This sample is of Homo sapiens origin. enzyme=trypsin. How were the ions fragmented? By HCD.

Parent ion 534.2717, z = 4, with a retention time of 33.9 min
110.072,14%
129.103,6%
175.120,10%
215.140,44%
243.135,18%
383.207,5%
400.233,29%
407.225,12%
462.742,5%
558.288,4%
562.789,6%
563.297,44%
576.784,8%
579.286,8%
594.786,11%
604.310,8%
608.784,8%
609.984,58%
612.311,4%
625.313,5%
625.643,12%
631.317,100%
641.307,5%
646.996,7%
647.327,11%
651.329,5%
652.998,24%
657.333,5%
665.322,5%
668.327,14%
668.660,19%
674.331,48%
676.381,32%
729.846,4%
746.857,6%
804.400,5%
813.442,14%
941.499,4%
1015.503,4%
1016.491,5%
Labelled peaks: y1 (175.120) | y3 (400.233) | y4 (563.297) | y5 (676.381) | y6 (813.442) | y6++ (407.225) | y7 (941.499) | y11++ (746.857) | y13+++ (579.286) | y14+++ (612.311) | y15+++ (631.317) | y16+++ (674.331) | b2 (243.135) | b12++ (729.846) | y3-NH3 (383.207) | y7-NH3++ (462.742) | a2 (215.140) | immonium H (110.072)
Likeliest peptide: LEGVSREQFM(+15.99)QHLYPQR - confident, 99%
Elemental formula: C93H144N28O28S
Calculated mass: 2133.0426 Da
Mass error: +7.1 ppm
Matched intensity: 63%
Backbone bonds with an ion: 11 of 16
Species: Homo sapiens
Neutral mass: 2133.058 Da